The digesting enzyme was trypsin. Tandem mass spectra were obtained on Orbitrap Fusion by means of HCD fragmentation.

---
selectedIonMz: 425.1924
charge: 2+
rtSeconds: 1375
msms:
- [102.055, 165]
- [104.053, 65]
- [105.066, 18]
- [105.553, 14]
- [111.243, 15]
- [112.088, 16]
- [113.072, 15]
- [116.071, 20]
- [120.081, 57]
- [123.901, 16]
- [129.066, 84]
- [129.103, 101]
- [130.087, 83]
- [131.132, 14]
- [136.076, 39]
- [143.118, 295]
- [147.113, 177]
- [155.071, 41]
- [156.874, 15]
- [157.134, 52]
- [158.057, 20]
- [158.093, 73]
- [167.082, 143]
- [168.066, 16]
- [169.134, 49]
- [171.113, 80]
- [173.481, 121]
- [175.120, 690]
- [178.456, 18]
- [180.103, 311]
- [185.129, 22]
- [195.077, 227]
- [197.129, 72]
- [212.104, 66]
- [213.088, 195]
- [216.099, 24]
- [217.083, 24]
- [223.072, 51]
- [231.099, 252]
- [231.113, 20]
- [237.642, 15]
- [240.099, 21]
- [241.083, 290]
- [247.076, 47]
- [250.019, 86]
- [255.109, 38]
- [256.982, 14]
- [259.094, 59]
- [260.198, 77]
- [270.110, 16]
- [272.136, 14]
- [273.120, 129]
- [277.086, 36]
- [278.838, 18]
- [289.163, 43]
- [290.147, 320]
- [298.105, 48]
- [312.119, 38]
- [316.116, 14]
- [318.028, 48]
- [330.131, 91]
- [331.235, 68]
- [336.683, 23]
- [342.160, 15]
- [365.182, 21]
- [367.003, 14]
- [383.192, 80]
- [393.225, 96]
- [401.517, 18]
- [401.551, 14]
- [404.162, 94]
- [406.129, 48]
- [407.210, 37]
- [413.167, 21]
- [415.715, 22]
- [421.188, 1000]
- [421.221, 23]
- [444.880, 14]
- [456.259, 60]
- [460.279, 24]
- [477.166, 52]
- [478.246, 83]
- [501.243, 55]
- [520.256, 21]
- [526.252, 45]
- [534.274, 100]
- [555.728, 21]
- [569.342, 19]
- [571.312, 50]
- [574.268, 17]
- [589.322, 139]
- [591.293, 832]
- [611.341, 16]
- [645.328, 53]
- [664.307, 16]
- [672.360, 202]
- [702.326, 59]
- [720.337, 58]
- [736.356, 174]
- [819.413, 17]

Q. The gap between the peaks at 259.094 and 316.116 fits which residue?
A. Taking the difference yields 57.022, in agreement with glycine (G), residue mass 57.021.

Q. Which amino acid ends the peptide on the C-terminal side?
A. Arginine, R.

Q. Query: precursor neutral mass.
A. From (m/z − 1.00728) × 2 we get 848.370 Da.

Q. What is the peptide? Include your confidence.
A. EEGLMDR - 0.99

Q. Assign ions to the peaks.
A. 102.055 [a1], 104.053 [Imm-M], 112.088 [Imm-R-NH3], 143.118 [internal GL-CO], 158.093 [y1-NH3], 171.113 [internal GL], 175.120 [y1], 231.099 [a2], 241.083 [b2-H2O], 247.076 [internal MD], 259.094 [b2], 272.136 [y2-H2O], 273.120 [y2-NH3], 290.147 [y2], 298.105 [b3-H2O], 316.116 [b3], 404.162 [y3-NH3], 421.188 [y3], 534.274 [y4], 574.268 [y5-NH3], 591.293 [y5], 702.326 [y6-H2O], 720.337 [y6]

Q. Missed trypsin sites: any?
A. There are none.